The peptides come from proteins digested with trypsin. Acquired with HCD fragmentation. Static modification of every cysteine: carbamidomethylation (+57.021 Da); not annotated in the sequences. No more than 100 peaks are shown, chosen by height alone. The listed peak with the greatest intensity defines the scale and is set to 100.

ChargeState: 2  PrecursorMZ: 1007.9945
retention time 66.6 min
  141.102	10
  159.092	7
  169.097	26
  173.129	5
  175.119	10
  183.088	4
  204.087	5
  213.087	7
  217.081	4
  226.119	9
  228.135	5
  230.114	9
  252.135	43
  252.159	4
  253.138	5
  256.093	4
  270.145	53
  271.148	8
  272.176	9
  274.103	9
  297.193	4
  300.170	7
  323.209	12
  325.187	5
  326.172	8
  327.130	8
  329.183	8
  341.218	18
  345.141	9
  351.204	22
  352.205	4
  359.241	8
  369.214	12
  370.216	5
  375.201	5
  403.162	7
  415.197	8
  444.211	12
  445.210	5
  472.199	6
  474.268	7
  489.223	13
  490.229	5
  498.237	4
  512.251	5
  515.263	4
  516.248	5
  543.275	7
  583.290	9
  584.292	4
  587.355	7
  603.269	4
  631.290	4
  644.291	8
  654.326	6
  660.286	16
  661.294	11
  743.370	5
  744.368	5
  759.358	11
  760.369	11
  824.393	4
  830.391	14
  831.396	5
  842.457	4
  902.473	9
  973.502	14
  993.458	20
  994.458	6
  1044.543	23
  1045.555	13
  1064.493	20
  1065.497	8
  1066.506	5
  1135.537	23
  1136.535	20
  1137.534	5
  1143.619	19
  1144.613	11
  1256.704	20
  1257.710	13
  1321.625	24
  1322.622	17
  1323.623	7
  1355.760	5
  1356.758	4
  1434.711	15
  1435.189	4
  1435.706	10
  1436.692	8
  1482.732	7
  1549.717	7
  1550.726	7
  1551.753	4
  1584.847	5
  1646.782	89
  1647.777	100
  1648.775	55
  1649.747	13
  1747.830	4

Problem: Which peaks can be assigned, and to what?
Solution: y1 +R (175.12); y4 +PGC (489.22); y5 +N (603.27); y6 +G (660.29); y7 +V (759.36); y8 +A (830.39); y9 +Y (993.46); y10 +A (1064.49); y11 +A (1135.54); y12 +W (1321.63); y13 +L (1434.71); y14 +D (1549.72); y15 +P (1646.78); b2 +PA (169.10); b3 +T (270.15); b4 +V (369.21); y4-NH3 (472.20); b3-H2O (252.14); b4-H2O (351.20); a2 (141.10); a4 (341.22); internal PD (213.09); internal AVG (228.14); internal LW-CO (272.18); internal LW (300.17); internal PDL (326.17); internal DLW (415.20); internal PDLW (512.25); internal PDLWA (583.29); internal PDLWAA (654.33); immonium W (159.09); b3-H2O 13C (253.14); b3 13C (271.15); b4-H2O 13C (352.21); b4 13C (370.22); y4 13C (490.23); internal PDLWA 13C (584.29); y6 13C (661.29); y8 13C (831.40); y9 13C (994.46); y10 13C (1065.50); y10 13C2 (1066.51); y11 13C (1136.54); y11 13C2 (1137.53); y12 13C (1322.62); y12 13C2 (1323.62); y13 13C (1435.71); y14 13C (1550.73); y15 13C (1647.78); y15 13C2 (1648.78)

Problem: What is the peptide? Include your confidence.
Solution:
#1 PATVPDLWAAYAVGNPGCR	99%